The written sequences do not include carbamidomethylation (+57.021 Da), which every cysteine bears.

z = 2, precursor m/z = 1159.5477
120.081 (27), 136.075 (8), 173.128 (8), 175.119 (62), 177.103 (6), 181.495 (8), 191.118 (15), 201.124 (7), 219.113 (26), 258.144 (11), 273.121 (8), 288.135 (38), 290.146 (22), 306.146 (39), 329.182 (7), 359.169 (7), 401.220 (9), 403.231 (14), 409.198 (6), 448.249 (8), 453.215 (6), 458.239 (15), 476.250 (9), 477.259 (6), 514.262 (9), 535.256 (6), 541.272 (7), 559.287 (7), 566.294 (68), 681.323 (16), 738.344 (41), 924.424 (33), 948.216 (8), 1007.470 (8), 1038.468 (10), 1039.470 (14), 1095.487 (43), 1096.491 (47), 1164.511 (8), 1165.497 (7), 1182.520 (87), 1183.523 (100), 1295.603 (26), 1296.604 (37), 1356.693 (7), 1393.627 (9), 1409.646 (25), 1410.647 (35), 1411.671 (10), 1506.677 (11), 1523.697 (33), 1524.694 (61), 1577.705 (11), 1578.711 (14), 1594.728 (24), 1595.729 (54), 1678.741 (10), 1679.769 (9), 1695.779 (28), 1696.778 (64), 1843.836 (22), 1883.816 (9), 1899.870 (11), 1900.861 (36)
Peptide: AFSLGFTANNLSGNWGDYIDR
Match confidence: confident
Chemical formula: C104H148N28O33
Theoretical neutral mass: 2317.0764 Da
Precursor error: +1.9 ppm
Share of listed intensity explained: 73%
Backbone bonds with an ion: 19 of 20
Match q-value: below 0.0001
Protein: Uncharacterized protein (TGME49_282180, A0A125YV77)
Protein positions: 266-286
Assignments:
* 120.081 = imm. F
* 136.075 = imm. Y
* 173.128 = internal-SL-CO
* 175.119 = y1
* 191.118 = a2
* 201.124 = internal-SL
* 219.113 = b2
* 258.144 = internal-SLG
* 273.121 = y2-NH3
* 288.135 = b3-H2O
* 290.146 = y2
* 306.146 = b3
* 401.220 = b4-H2O
* 403.231 = y3
* 458.239 = b5-H2O
* 476.250 = b5
* 566.294 = y4
* 681.323 = y5
* 738.344 = y6
* 924.424 = y7
* 1038.468 = y8
* 1095.487 = y9
* 1096.491 = y9 M+1
* 1164.511 = y10-H2O
* 1165.497 = y10-NH3
* 1182.520 = y10
* 1183.523 = y10 M+1
* 1295.603 = y11
* 1296.604 = y11 M+1
* 1409.646 = y12
* 1410.647 = y12 M+1
* 1506.677 = y13-NH3
* 1523.697 = y13
* 1577.705 = y14-NH3
* 1578.711 = y14-NH3 M+1
* 1594.728 = y14
* 1678.741 = y15-NH3
* 1695.779 = y15
* 1899.870 = y17

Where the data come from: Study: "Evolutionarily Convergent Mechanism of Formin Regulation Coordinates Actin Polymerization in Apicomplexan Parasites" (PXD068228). Taxon: Toxoplasma gondii ME49. Sample conditions: strain: ME49; extract: in-gel tryptic digest. Digest: trypsin. These spectra were measured on Orbitrap Eclipse.